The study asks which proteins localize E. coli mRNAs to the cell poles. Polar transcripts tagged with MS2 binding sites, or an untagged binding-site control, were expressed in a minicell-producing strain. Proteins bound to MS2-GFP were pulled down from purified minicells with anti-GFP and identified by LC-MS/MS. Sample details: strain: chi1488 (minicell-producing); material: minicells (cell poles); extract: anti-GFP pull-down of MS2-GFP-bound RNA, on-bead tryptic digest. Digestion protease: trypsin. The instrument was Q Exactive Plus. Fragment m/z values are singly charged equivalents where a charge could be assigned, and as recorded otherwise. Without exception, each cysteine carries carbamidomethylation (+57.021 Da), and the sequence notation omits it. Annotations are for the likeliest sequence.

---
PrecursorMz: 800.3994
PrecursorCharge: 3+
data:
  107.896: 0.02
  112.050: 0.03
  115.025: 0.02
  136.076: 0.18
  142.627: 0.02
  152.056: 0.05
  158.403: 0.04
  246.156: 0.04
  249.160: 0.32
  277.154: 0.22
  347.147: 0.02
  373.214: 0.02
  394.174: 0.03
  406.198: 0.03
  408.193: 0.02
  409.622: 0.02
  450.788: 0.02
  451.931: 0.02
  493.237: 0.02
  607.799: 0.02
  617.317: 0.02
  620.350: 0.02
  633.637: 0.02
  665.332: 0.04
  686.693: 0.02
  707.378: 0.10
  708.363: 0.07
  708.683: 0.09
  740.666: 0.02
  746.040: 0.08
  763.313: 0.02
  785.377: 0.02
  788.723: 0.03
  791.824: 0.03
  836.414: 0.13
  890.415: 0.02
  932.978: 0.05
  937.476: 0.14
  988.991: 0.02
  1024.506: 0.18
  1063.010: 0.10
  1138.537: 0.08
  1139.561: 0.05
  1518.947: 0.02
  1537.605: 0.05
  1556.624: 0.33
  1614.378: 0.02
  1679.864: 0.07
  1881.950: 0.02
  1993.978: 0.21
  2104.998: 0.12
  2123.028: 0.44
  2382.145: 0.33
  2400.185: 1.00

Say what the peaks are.
- Y immonium, 136.076
- a2, 249.160
- b2, 277.154
- b3, 406.198
- y5, 620.350
- y18^3+, 665.332
- y6, 707.378
- y20^3+, 746.040
- y7, 836.414
- b16^2+, 890.415
- y17^2+, 932.978
- y8, 937.476
- y18-NH3^2+, 988.991
- y9, 1024.506
- y10, 1138.537
- y15, 1679.864
- y18, 1993.978
- y19-H2O, 2104.998
- y19, 2123.028

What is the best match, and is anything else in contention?
YLEENAKKEGVNSTESGLQFR - 0.99